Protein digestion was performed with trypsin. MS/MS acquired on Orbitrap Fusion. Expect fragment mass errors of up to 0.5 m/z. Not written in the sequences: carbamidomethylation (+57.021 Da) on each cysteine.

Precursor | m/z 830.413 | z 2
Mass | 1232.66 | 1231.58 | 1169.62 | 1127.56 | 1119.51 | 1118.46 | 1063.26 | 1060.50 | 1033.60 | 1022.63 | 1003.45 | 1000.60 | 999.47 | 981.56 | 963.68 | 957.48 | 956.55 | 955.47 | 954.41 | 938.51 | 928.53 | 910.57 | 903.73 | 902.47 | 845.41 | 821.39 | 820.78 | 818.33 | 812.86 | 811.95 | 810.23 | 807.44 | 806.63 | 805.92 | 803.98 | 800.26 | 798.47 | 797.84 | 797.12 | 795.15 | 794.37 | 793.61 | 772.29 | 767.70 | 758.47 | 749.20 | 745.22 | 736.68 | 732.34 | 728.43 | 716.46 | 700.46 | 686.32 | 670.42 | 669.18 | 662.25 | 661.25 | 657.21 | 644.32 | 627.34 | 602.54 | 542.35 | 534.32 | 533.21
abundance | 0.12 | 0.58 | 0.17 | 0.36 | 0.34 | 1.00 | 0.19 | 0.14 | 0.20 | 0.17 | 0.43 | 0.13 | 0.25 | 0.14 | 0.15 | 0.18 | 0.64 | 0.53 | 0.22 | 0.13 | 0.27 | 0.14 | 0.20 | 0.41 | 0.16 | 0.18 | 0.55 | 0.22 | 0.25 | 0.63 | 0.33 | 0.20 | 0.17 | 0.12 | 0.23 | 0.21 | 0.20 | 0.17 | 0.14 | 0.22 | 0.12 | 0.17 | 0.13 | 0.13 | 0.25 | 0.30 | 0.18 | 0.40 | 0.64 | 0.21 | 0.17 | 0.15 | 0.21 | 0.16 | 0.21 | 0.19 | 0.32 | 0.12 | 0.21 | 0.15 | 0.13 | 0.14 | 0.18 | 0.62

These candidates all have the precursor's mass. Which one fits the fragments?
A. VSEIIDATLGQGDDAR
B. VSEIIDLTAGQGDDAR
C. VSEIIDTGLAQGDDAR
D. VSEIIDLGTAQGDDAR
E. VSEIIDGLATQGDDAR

C
The counts of b and y ions that match are 10 for A, 9 for B, 14 for C, 11 for D and 9 for E.

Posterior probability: 0.99
Fragment matches:
| m/z | ion |
|---|---|
| 533.21 | y5 |
| 534.32 | y5+i |
| 542.35 | b5 |
| 657.21 | b6 |
| 661.25 | y6 |
| 732.34 | y7 |
| 758.47 | b7 |
| 821.39 | precursor-H2O^2 |
| 845.41 | y8 |
| 902.47 | y9 |
| 910.57 | b9-H2O |
| 928.53 | b9 |
| 981.56 | b10-H2O |
| 999.47 | b10 |
| 1000.60 | b10+i |
| 1003.45 | y10 |
| 1118.46 | y11 |
| 1119.51 | y11+i |
| 1127.56 | b11 |
| 1231.58 | y12 |
| 1232.66 | y12+i |